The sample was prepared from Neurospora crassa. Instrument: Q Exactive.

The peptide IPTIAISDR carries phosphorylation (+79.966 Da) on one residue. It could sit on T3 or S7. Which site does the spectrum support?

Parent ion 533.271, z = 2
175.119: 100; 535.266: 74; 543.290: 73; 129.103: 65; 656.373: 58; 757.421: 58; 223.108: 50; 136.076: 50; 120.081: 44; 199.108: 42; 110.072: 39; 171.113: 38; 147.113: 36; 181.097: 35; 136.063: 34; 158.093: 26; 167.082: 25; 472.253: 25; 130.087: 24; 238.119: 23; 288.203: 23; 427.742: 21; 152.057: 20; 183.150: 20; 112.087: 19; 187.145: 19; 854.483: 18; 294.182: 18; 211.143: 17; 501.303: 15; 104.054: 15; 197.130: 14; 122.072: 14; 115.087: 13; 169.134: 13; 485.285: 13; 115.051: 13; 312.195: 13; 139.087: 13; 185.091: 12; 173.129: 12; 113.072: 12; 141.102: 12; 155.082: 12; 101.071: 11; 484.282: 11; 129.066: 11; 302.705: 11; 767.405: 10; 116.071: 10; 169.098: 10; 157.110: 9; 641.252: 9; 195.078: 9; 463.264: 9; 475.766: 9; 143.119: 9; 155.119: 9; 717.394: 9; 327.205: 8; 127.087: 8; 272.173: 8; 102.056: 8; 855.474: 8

With the modification on S7 there is a fit to b3 at 312.195 and y5 at 641.252; with it on T3 there is not. The modification is on S7: IPTIAIS[+79.9663]DR.

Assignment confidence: 0.99
Fragment matches: 175.12 is y1, 641.25 is y5, 211.14 is b2, 312.20 is b3, 157.11 is y1-18, 158.09 is y1-17, 472.25 is y4-98, 543.29 is y5-98, 656.37 is y6-98, 757.42 is y7-98, 854.48 is y8-98, 427.74 is y8-98(2+), 294.18 is b3-18, 183.15 is a2, 484.28 is parent-98(2+), 112.09 is immonium R-17, 855.47 is y8-98 13C